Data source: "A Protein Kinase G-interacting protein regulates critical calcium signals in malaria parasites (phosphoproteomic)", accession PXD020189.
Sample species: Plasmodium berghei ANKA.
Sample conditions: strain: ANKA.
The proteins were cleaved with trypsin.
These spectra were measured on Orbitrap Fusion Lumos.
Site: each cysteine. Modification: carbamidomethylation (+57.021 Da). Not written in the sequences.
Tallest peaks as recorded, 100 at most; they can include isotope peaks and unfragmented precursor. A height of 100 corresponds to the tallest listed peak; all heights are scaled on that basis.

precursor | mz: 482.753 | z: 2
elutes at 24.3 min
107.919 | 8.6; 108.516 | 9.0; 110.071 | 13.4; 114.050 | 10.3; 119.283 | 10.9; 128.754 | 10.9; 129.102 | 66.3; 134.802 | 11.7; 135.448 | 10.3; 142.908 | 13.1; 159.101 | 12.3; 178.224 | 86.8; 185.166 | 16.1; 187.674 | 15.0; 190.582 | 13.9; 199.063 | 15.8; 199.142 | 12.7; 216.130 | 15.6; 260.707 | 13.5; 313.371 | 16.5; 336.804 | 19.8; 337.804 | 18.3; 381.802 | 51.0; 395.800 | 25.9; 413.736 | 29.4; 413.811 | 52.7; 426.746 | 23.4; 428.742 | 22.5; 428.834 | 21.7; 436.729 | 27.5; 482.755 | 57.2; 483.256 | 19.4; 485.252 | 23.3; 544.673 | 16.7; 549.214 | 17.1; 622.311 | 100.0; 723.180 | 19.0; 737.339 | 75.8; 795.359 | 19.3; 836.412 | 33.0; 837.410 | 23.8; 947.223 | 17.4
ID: KVDHYFR
Reliability: 98%
Chemical formula: C45H65N13O11
Theoretical neutral mass: 963.4926 Da
Cleavages seen: 4 of 6
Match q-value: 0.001
Protein match: Eukaryotic translation initiation factor 3 subunit A (PBANKA_1428700, A0A509AUK4)
Position in protein: 782-788
Precursor neutral mass: 963.491 Da
Residues the ladder does not order: Y5-R7
Fragment matches:
110.071 imm H
482.755 p^2+
483.256 p^2+ 13C
485.252 y3
622.311 y4
737.339 y5
836.412 y6
837.410 y6 13C